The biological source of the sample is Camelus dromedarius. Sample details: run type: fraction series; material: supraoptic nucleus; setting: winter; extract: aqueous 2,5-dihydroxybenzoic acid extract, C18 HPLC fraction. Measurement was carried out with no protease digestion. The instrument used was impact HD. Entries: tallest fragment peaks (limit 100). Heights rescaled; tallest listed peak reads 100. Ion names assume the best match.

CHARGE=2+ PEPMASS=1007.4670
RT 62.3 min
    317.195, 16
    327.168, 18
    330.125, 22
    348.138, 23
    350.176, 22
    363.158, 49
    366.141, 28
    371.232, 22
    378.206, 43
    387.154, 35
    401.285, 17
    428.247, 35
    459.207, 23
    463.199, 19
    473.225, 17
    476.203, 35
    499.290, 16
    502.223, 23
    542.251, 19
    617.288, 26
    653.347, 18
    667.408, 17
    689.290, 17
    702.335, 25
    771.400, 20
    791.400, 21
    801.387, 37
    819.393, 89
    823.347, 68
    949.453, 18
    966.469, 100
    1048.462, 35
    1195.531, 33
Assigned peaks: 330.125 [y(3)-H2O], 348.138 [y(3)], 387.154 [QEE internal], 476.203 [y(4)], 791.400 [a(9)], 801.387 [b(9)-H2O], 819.393 [b(9)], 823.347 [y(7)], 949.453 [b(10)-NH3], 966.469 [b(10)], 1048.462 [y(9)], 1195.531 [y(10)]
Assignment: ISGGGFSNVFPQPSYQEEA
Confidence: fairly confident, 90%
PTMs: none | Theoretical neutral mass: 2012.9116 Da | Precursor mass error: +3.9 ppm | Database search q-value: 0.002 | Protein match: Tripeptidyl-peptidase 1 (Cadr_000015021, A0A5N4DMU0) | Taxon: Camelus dromedarius | Neutral mass: 2012.919 Da | Residues the ladder does not order: I1-V9, P11-Q12, P13-Y15, E17-A19